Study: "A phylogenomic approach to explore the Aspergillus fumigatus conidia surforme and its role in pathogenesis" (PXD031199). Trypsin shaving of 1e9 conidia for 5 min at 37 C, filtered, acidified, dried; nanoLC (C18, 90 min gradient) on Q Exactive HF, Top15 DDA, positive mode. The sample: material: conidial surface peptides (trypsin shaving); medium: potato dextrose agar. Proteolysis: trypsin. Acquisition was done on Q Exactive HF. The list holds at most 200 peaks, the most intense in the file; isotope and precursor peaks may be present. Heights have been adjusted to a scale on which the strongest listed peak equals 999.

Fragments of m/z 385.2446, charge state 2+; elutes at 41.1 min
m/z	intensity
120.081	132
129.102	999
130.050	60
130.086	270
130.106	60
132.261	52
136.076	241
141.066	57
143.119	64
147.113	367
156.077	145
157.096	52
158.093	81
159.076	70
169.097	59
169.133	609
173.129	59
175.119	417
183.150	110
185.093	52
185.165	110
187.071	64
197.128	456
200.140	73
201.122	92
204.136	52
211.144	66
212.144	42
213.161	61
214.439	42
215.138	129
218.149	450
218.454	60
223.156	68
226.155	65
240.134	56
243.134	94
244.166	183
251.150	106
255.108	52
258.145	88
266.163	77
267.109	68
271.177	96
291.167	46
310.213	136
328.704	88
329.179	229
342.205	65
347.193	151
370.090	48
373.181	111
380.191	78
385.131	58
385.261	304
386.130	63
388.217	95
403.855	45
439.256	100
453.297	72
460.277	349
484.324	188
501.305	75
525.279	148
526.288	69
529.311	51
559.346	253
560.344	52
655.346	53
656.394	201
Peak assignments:
  147.113 y1 +K
  218.149 y2 +A
  347.193 y3 +E
  460.277 y4 +I
  559.346 y5 +V
  656.394 y6 +P
  328.704 y6^2
  211.144 b2 +LP
  310.213 b3 +V
  129.102 y1-18
  130.086 y1-17
  200.140 y2-18
  201.122 y2-17
  329.179 y3-18
  183.150 a2
  342.205 internal-VIE
  439.256 internal-PVIE
  130.106 y1-18 isotope
  560.344 y5 isotope
Suggested sequence: LPVIEAK 99%
Share of listed intensity explained: 42%
Bonds covered: 6 of 6
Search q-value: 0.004
Protein: 1,3-beta-glucanosyltransferase gel4 (gel4, P0C956)
Location: 20-26
Measured neutral mass: 768.475 Da
Stretches of unproven order: none